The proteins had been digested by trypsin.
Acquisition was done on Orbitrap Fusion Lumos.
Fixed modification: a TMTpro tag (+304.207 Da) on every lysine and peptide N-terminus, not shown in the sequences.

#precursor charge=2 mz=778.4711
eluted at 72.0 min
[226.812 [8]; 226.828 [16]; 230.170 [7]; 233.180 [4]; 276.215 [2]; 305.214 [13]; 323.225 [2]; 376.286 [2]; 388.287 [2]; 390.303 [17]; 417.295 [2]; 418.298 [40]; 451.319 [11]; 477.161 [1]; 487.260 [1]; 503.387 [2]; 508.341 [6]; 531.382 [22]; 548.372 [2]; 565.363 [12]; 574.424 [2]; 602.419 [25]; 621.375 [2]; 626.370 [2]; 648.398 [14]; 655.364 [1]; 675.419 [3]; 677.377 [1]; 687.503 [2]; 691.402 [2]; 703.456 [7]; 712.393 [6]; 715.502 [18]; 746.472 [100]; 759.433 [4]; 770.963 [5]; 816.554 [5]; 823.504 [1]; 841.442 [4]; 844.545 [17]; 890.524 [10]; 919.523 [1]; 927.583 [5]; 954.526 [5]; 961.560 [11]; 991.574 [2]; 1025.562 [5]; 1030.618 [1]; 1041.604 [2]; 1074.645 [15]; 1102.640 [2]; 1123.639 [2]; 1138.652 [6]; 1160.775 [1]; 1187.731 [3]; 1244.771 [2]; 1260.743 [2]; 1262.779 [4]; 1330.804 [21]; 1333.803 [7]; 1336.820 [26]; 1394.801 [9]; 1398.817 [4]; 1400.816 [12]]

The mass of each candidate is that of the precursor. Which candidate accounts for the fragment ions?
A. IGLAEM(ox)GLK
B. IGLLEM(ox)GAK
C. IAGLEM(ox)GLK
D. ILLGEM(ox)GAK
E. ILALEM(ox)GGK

Answer: E

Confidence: secure, 99%
Ion assignments: tag ion = 305.21, a1 = 390.30, b1 = 418.30, y1 = 451.32, a2 = 503.39, y2 = 508.34, b2 = 531.38, y3 = 565.36, a3 = 574.42, b3 = 602.42, y4-CH4SO = 648.40, y4 = 712.39, b4 = 715.50, precursor-CH4SO^2 = 746.47, a5 = 816.55, y5 = 841.44, b5 = 844.55, y6-CH4SO = 890.52, b6-CH4SO = 927.58, y6 = 954.53, y7-CH4SO = 961.56, b6 = 991.57, y7 = 1025.56, y8-CH4SO = 1074.65, y8 = 1138.65